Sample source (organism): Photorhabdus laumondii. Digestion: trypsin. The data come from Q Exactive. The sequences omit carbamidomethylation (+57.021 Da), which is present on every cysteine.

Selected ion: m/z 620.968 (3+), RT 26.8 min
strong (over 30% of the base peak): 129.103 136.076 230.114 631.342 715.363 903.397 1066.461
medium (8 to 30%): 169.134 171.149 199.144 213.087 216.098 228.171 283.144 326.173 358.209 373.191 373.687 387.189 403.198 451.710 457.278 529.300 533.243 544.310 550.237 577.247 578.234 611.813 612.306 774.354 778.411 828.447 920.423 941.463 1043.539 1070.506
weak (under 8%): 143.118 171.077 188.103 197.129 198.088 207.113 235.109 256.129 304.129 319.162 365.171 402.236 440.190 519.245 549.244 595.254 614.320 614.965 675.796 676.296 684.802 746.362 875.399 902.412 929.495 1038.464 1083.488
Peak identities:
230.114,y2
358.209,y3
457.278,y4
544.310,y5
631.342,y6
778.411,y7
216.098,b2
595.254,b5
920.423,b8
1083.488,b9
213.087,y2-17
614.320,y6-17
198.088,b2-18
440.190,b4-18
577.247,b5-18
578.234,b5-17
774.354,b7-17
387.189,b7-18^2
902.412,b8-18
903.397,b8-17
451.710,b8-18^2
1066.461,b9-17
533.243,b9-18^2
188.103,a2
614.965,prec-18^3
169.134,PV-28 internal
197.129,PV internal
207.113,FS-28 internal
228.171,VK internal
235.109,FS internal
326.173,PVE internal
402.236,SSVK internal
136.076,immonium Y
Possible identities:
#1 QSQNHPVEYFSSVKPN (0.99)
Modified residues: none
Share of listed intensity explained: 58%
Bonds covered: 9 of 15
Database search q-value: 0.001
Protein match: Ubiquinol oxidase subunit 2 (GPY51_11040, A0A6L9JNS8)
Species: Photorhabdus laumondii
Precursor neutral mass: 1859.882 Da
Residues the ladder does not order: Q1-S2, Q3-H5, P6-E8, P15-N16